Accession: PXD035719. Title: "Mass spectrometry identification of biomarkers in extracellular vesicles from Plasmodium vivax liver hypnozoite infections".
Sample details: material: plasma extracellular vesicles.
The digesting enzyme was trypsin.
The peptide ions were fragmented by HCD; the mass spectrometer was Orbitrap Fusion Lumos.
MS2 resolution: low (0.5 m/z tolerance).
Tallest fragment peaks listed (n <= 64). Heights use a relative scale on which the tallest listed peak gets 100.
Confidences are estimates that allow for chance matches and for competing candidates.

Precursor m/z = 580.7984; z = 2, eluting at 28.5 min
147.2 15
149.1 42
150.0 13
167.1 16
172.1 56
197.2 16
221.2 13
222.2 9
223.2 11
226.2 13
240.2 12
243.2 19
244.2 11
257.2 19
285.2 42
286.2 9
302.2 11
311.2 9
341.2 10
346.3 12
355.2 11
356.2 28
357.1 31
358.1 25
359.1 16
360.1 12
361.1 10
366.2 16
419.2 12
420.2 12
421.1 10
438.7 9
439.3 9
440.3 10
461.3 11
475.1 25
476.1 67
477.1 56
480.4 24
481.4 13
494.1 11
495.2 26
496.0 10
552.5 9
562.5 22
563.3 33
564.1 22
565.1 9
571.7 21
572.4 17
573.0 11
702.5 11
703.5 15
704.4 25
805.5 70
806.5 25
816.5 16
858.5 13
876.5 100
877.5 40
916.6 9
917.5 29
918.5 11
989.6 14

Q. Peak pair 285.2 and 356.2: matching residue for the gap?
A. The step is 71.0; alanine (A) has residue mass 71.0 and matches it.

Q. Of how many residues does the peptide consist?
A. 11 amino acid residues.

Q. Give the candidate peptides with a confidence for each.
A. {"GNIATNEDAKK": "very high"}

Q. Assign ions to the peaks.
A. y1 at 147.2, b2 at 172.1, a3 or y2-H2O at 257.2, b3 at 285.2, y3 at 346.3, b4 at 356.2, b5-H2O at 439.3, b5-NH3 at 440.3, y4 at 461.3, y10++ at 552.5, parent-H2O++ at 571.7, y6 at 704.4, y7 at 805.5, y7 isotope at 806.5, y8 at 876.5, y8 isotope at 877.5, y9 at 989.6

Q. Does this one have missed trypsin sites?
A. 1 in total, after K10.